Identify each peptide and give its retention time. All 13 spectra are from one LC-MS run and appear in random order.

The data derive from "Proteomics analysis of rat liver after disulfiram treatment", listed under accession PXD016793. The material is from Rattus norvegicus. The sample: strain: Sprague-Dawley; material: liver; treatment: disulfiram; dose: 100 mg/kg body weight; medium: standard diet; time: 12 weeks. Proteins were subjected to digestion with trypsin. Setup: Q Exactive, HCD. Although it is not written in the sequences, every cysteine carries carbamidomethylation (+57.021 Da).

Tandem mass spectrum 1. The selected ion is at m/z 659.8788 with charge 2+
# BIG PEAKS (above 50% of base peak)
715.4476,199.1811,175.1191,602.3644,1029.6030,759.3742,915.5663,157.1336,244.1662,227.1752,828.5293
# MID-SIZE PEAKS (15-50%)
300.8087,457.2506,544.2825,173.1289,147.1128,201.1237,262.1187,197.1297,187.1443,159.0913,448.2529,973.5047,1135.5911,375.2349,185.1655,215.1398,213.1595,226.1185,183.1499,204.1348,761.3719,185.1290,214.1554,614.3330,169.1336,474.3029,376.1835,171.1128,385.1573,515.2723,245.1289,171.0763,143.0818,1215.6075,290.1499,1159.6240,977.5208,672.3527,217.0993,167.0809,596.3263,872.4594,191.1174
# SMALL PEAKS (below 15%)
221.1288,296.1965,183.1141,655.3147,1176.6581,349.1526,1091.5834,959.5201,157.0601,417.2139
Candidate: AAFNSLLQVTVR
Confidence in the match: 0.99
Fragment assignments: y1 (175.1191); y3 (375.2349); y4 (474.3029); y5 (602.3644); y6 (715.4476); y7 (828.5293); y8 (915.5663); y9 (1029.6030); y10 (1176.6581); b2 (143.0818); b3 (290.1499); internal FNS (349.1526)
Retention time: 116.9 min

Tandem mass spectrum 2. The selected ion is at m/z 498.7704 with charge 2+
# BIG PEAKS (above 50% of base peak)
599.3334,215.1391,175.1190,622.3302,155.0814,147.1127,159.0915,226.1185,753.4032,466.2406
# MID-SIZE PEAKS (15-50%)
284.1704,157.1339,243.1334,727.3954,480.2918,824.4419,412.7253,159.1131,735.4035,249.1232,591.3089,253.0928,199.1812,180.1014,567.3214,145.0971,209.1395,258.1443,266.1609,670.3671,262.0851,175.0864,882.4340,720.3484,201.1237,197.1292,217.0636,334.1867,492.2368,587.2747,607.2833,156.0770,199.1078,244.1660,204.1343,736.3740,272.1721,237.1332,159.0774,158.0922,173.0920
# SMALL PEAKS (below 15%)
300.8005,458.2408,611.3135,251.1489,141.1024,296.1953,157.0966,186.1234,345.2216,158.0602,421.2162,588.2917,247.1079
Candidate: TAPGAPMVPR
Confidence in the match: 0.99
Fragment assignments: y1 (175.1190); y2 (272.1721); y5 (599.3334); y6 (670.3671); y7 (727.3954); y8 (824.4419); y8^2 (412.7253); b2 (173.0920); y1-17 (158.0922); b2-18 (155.0814); a2 (145.0971); internal APG (226.1185)
Retention time: 58.7 min

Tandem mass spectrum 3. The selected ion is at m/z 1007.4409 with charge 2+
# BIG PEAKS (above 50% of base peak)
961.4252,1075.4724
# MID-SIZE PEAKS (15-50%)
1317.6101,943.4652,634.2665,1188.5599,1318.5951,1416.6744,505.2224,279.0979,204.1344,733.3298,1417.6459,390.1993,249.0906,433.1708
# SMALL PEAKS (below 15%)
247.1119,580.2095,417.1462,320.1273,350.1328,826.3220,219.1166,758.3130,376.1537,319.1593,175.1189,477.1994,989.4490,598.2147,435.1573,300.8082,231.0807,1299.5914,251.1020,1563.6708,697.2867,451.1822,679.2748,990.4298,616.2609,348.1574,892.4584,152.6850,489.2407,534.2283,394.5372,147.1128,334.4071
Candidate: YDATM[+15.9949]VEINPMVEDADGK
Confidence in the match: 0.99
Fragment assignments: y1 (147.1128); y2 (204.1344); y3 (319.1593); y4 (390.1993); y5 (505.2224); y6 (634.2665); y7 (733.3298); y9 (961.4252); y10 (1075.4724); y11 (1188.5599); y12 (1317.6101); y13 (1416.6744); b2 (279.0979); b3 (350.1328); b4 (451.1822); b5 (598.2147); b6 (697.2867); b7 (826.3220); y6-18 (616.2609); y12-18 (1299.5914); b4-18 (433.1708); b5-18 (580.2095); b6-18 (679.2748); a2 (251.1020); internal M[+15.9949]V-28 (219.1166); internal TM[+15.9949]-18 (231.0807); internal M[+15.9949]V (247.1119); internal TM[+15.9949] (249.0906); internal ATM[+15.9949] (320.1273); internal TM[+15.9949]V (348.1574); internal M[+15.9949]VE (376.1537); internal DATM[+15.9949] (435.1573); internal TM[+15.9949]VE (477.1994); internal M[+15.9949]VEI (489.2407)
Retention time: 97.3 min

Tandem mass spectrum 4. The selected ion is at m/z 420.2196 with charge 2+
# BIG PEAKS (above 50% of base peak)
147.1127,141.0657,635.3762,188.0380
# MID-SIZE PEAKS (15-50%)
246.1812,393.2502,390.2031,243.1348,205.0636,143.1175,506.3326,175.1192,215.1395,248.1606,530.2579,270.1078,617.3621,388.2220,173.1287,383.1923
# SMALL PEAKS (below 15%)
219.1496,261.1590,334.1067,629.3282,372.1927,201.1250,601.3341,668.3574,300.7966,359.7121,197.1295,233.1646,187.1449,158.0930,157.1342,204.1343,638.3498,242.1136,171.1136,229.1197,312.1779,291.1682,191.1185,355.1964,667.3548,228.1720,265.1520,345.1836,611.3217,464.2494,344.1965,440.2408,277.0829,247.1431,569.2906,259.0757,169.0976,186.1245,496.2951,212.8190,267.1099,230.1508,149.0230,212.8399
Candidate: GM[+15.9949]ELFVK
Confidence in the match: 0.99
Fragment assignments: y1 (147.1127); y2 (246.1812); y3 (393.2502); y4 (506.3326); y5 (635.3762); b2 (205.0636); b3 (334.1067); y2-18 (228.1720); y5-18 (617.3621); y6-17^2 (383.1923); b2-64 (141.0657); b3-64 (270.1078); b5-64 (530.2579); b6-64 (629.3282); p-64^2 (388.2220); internal ELF-18 (372.1927); internal ELF (390.2031)
Retention time: 60.9 min

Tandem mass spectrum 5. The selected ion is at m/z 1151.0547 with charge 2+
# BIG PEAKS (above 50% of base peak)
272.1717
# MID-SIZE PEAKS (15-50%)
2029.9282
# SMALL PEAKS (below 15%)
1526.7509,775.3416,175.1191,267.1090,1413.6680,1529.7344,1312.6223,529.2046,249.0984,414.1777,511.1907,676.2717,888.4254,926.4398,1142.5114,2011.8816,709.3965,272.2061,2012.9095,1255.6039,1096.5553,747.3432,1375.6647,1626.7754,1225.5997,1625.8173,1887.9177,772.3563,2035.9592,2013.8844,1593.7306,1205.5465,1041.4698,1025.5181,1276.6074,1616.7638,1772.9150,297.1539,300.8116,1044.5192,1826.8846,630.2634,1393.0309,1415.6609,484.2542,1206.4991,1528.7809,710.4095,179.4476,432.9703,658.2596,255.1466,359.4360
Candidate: EHFDFVLTSEAVGCPKPDPR
Confidence in the match: 0.99
Fragment assignments: y1 (175.1191); y2 (272.1717); y4 (484.2542); y6 (709.3965); y9 (1025.5181); y10 (1096.5553); y11 (1225.5997); y12 (1312.6223); y13 (1413.6680); y14 (1526.7509); y15 (1625.8173); y16 (1772.9150); y17 (1887.9177); b2 (267.1090); b3 (414.1777); b4 (529.2046); b5 (676.2717); b6 (775.3416); b7 (888.4254); b10 (1205.5465); b12 (1375.6647); b18 (2029.9282); y2-17 (255.1466); b2-18 (249.0984); b4-18 (511.1907); b5-18 (658.2596); b18-17 (2012.9095); a6 (747.3432)
Retention time: 99.0 min

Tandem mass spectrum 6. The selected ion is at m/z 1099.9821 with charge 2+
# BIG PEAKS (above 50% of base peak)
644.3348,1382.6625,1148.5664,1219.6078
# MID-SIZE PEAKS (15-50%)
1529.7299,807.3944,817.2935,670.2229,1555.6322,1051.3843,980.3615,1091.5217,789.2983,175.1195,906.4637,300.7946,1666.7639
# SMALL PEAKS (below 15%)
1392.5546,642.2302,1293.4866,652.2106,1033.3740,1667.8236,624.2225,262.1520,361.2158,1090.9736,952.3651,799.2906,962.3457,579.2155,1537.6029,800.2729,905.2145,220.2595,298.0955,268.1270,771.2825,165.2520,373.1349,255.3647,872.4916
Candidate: ENECHFYAGGQVYPGEVSR
Confidence in the match: 0.99
Fragment assignments: y1 (175.1195); y2 (262.1520); y3 (361.2158); y6 (644.3348); y7 (807.3944); y8 (906.4637); y11 (1148.5664); y12 (1219.6078); y13 (1382.6625); y14 (1529.7299); y15 (1666.7639); b3 (373.1349); b5 (670.2229); b6 (817.2935); b7 (980.3615); b8 (1051.3843); b11 (1293.4866); b12 (1392.5546); b13 (1555.6322); b5-18 (652.2106); b6-18 (799.2906); b6-17 (800.2729); b7-18 (962.3457); b8-18 (1033.3740); b13-18 (1537.6029); a5 (642.2302); a6 (789.2983); a7 (952.3651); p-18^2 (1090.9736); internal CH (298.0955)
Retention time: 76.3 min

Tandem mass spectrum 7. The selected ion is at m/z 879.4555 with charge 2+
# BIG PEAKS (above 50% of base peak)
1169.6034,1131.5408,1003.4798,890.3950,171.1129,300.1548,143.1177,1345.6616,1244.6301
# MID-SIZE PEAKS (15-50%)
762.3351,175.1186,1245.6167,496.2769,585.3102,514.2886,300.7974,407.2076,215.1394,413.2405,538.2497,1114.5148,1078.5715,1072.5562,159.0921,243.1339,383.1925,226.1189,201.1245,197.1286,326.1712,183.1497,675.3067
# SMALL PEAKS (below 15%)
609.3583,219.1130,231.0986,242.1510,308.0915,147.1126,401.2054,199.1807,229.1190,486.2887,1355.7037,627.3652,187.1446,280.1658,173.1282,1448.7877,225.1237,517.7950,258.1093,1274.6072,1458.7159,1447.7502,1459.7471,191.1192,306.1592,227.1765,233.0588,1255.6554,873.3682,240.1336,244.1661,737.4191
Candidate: GIELTLQIQSHMTMR
Confidence in the match: 0.99
Fragment assignments: y1 (175.1186); y2 (306.1592); y3 (407.2076); y4 (538.2497); y5 (675.3067); y6 (762.3351); y7 (890.3950); y8 (1003.4798); y9 (1131.5408); y10 (1244.6301); y11 (1345.6616); b2 (171.1129); b3 (300.1548); b4 (413.2405); b5 (514.2886); b6 (627.3652); y7-17 (873.3682); y9-17 (1114.5148); b5-18 (496.2769); b6-18 (609.3583); b7-18 (737.4191); a2 (143.1177); a5 (486.2887); internal LT-28 (187.1446); internal LT-18 (197.1286); internal LT (215.1394); internal IE-18 (225.1237); internal LQ (242.1510); internal IE (243.1339)
Retention time: 111.3 min

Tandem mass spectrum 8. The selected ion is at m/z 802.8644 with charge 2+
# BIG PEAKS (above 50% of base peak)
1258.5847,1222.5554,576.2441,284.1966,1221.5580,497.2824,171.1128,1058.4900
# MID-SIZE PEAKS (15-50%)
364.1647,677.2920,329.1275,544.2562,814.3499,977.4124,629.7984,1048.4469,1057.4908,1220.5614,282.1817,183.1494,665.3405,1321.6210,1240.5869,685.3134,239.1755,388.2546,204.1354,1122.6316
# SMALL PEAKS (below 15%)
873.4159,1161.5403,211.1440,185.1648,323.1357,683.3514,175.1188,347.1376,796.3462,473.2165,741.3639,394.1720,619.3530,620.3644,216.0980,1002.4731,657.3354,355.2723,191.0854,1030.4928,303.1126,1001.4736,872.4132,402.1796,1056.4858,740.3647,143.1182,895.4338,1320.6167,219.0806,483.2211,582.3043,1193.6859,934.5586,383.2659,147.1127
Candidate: MSQPLAYHTPDCGK
Confidence in the match: 0.99
Fragment assignments: y1 (147.1127); y2 (204.1354); y3 (364.1647); y5 (576.2441); y6 (677.2920); y7 (814.3499); y8 (977.4124); y9 (1048.4469); y10 (1161.5403); y11 (1258.5847); y11^2 (629.7984); b2 (219.0806); b3 (347.1376); y7-18 (796.3462); y11-18 (1240.5869); y12-17^2 (685.3134); b3-18 (329.1275); a2 (191.0854); internal PLA (282.1817); internal YHT (402.1796); internal AYHT (473.2165); internal PLAYH (582.3043); internal PLAYHT (683.3514)
Another precursor seems to contribute: VALVYGQMNEPPGAR, 2+, precursor 801.41. Ions: b2 (171.1128); y1 (175.1188); b3 (284.1966); b4 (383.2659); y5 (497.2824); y7 (740.3647); y10 (1056.4858)
Retention time: 86.7 min

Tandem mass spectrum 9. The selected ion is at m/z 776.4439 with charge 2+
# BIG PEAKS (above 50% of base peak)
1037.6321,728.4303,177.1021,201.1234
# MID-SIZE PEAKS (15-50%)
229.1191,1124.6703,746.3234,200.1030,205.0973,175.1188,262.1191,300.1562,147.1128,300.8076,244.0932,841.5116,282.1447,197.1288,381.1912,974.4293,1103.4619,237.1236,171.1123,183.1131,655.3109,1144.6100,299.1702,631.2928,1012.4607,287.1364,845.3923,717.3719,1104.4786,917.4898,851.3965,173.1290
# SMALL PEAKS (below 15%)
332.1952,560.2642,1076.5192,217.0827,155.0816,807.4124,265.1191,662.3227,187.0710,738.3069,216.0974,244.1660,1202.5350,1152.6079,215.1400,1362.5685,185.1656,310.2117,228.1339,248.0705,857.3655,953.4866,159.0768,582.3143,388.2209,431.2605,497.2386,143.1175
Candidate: EVAQSPVLPSLVNAK
Confidence in the match: 0.99
Fragment assignments: y1 (147.1128); y3 (332.1952); y4 (431.2605); y7 (728.4303); y8 (841.5116); y10 (1037.6321); y11 (1124.6703); b2 (229.1191); b3 (300.1562); b3-18 (282.1447); b5-18 (497.2386); b8-17 (807.4124); a2 (201.1234); internal AQS (287.1364); internal VAQ (299.1702); internal PVL (310.2117)
Retention time: 104.5 min

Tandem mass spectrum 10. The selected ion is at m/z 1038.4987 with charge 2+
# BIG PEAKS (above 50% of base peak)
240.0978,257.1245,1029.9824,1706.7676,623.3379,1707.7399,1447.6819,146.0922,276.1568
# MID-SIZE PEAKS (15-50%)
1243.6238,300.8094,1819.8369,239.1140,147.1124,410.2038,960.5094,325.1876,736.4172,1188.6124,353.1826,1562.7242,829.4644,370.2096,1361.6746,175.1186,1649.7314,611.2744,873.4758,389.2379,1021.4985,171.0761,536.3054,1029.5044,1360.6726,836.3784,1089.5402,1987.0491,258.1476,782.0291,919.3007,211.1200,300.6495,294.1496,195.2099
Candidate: QQLGSDSGDVESHLSFLEK
Confidence in the match: 0.99
Fragment assignments: y1 (147.1124); y2 (276.1568); y3 (389.2379); y4 (536.3054); y5 (623.3379); y6 (736.4172); y7 (873.4758); y8 (960.5094); y9 (1089.5402); y10 (1188.6124); y12 (1360.6726); y13 (1447.6819); y14 (1562.7242); y15 (1649.7314); y16 (1706.7676); y17 (1819.8369); b2 (257.1245); b3 (370.2096); y2-18 (258.1476); b2-18 (239.1140); b2-17 (240.0978); b3-17 (353.1826); b4-17 (410.2038); b6-18 (611.2744); p-18^2 (1029.5044); p-17^2 (1029.9824); y12 isotope (1361.6746)
Retention time: 99.3 min

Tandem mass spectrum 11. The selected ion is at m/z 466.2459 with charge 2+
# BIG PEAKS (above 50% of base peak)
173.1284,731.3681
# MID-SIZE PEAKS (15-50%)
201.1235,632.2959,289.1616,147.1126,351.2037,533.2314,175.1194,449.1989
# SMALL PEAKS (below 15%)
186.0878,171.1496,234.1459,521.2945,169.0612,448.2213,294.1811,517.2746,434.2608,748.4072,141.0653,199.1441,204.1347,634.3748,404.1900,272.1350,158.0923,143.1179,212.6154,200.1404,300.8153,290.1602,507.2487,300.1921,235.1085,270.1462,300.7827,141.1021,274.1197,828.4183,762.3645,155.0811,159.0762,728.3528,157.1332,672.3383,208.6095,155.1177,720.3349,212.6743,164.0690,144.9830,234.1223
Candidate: SIVVEDNR
Confidence in the match: 0.99
Fragment assignments: y1 (175.1194); y2 (289.1616); y3 (404.1900); y4 (533.2314); y5 (632.2959); y6 (731.3681); b2 (201.1235); b3 (300.1921); y1-17 (158.0923); y2-17 (272.1350); a2 (173.1284); internal VV-28 (171.1496); internal VV (199.1441)
Retention time: 39.8 min

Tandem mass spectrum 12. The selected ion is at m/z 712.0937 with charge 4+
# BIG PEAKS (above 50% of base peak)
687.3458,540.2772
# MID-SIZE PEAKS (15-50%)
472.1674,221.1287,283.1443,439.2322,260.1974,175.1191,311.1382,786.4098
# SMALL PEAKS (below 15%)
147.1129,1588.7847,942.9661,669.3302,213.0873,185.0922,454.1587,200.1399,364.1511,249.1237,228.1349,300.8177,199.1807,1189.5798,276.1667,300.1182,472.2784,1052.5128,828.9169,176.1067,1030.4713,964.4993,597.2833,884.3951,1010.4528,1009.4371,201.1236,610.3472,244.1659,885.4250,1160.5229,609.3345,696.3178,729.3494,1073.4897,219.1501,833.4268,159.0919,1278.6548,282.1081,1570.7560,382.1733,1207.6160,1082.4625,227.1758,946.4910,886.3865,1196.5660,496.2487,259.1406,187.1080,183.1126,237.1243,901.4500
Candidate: YFAGWADKIHGQTIPSDGDVFTYTR
Confidence in the match: 0.99
Fragment assignments: y1 (175.1191); y2 (276.1667); y3 (439.2322); y4 (540.2772); y5 (687.3458); y6 (786.4098); y7 (901.4500); y9 (1073.4897); y10 (1160.5229); b2 (311.1382); b3 (382.1733); b6 (696.3178); b9 (1052.5128); b10 (1189.5798); b14 (1588.7847); b19^2 (1030.4713); y2-17 (259.1406); y5-18 (669.3302); b13-18^2 (729.3494); b14-18 (1570.7560); a2 (283.1443); internal PS (185.0922); internal FT-28 (221.1287); internal FT (249.1237); internal PSD-18 (282.1081); internal PSD (300.1182); internal PSDGD (472.1674); immonium W (159.0919)
Retention time: 113.4 min

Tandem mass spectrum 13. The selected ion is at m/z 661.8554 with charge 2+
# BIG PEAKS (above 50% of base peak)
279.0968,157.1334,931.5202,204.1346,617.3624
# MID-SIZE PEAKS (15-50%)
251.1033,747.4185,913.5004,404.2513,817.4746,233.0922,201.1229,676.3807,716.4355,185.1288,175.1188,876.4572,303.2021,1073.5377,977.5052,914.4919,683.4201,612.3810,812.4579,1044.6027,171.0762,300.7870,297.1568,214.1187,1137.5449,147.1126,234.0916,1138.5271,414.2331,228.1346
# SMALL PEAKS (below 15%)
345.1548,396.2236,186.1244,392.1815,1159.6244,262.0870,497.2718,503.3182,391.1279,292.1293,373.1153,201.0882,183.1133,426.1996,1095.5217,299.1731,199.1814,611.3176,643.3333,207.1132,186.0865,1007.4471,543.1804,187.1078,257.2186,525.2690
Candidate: YDINTVNVTVGK
Confidence in the match: 0.90
Fragment assignments: y1 (147.1126); y2 (204.1346); y3 (303.2021); y4 (404.2513); y5 (503.3182); y6 (617.3624); y7 (716.4355); y8 (817.4746); y9 (931.5202); y10 (1044.6027); y11 (1159.6244); b2 (279.0968); b3 (392.1815); y2-18 (186.1244); y2-17 (187.1078); y9-18 (913.5004); y9-17 (914.4919); a2 (251.1033); internal TV-18 (183.1133); internal TV (201.1229); internal VN (214.1187); internal IN (228.1346); internal TVNV (414.2331)
Retention time: 83.1 min